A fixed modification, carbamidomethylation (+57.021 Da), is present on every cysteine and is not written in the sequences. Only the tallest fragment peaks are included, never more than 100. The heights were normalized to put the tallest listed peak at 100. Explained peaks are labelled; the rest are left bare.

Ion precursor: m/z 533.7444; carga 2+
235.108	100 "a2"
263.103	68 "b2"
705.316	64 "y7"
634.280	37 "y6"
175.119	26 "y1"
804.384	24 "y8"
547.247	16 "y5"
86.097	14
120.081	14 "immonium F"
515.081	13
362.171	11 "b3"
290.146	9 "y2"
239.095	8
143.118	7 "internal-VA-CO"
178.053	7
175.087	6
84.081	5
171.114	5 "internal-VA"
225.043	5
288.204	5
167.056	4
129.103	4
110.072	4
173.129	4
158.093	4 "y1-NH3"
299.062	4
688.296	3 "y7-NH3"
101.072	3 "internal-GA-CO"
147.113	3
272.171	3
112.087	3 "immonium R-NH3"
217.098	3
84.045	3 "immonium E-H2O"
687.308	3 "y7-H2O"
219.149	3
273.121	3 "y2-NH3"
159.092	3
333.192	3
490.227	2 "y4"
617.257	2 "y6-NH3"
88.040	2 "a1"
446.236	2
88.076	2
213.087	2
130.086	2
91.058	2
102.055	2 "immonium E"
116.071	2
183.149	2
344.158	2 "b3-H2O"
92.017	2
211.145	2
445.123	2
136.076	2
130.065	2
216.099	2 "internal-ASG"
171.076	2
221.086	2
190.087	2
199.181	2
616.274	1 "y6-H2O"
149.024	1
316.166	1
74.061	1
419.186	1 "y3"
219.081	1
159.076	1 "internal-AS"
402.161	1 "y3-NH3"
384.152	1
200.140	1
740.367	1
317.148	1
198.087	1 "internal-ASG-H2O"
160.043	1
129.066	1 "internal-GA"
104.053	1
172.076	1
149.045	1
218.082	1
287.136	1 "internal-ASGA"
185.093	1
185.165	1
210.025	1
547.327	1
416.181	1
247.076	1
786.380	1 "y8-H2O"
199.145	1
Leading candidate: DFVASGAEDR
Posterior probability: 99%
Runners-up: -
PTMs: none; Molecular formula: C44H67N13O18; Cleavages seen: 8 of 9; Protein: F-box/WD repeat-containing protein 5 (Fbxw5, Q9QXW2); Taxon: Mus musculus; Precursor neutral mass: 1065.474 Da; Order not shown by the fragments: D1-F2

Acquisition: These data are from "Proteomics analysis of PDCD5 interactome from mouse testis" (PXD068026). The material is from Mus musculus. The study identifies proteins that interact with PDCD5 in mouse testis. PDCD5 was immunoprecipitated from wild type mouse testis and the co-purified proteins were identified by LC-MS/MS. Experimental condition: material: testis; genotype: wild type; extract: PDCD5 immunoprecipitate. For digestion, trypsin was used. What were the spectra measured on? Q Exactive Plus. The peak lists were processed by MaxQuant, which moves fragments of known charge to their 1+ m/z.